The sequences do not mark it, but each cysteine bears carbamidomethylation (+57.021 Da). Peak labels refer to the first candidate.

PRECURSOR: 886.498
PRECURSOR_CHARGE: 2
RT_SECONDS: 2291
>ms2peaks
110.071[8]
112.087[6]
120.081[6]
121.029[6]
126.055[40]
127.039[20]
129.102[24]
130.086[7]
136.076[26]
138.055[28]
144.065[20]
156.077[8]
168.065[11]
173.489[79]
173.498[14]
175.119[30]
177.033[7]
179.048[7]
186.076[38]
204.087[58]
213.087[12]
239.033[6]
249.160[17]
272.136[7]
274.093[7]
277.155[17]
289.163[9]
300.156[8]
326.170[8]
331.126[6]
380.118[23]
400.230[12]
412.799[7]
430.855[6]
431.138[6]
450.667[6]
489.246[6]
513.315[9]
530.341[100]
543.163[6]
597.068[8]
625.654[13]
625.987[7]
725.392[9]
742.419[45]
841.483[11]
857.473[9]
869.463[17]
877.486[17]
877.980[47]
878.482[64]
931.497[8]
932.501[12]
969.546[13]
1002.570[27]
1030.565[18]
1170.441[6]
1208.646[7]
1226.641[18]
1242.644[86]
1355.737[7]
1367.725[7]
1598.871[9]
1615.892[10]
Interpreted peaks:
imm R-NH3 112.087
imm Y 136.076
y1 175.119
internal PD 213.087
a2 249.160
y2-NH3 272.136
b2 277.155
y2 289.163
internal PDL 326.170
y3-NH3 400.230
y4-NH3 513.315
y4 530.341
y6-NH3 725.392
y6 742.419
y7 841.483
precursor-H2O++ 877.486
precursor-NH3++ 877.980
precursor-NH3++ iso1 878.482
b7 931.497
y8 969.546
a8 1002.570
b8 1030.565
y10-H2O 1208.646
y10 1226.641
b10 1242.644
b11 1355.737
Rank 1: LYLREQQVPDLKNR (99%)
Modifications: none | Elemental formula: C78H130N24O23 | Matched intensity: 53% | Observed mass: 1770.981 Da

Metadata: Proteins were digested with trypsin. Data were collected with HCD fragmentation on Orbitrap Fusion.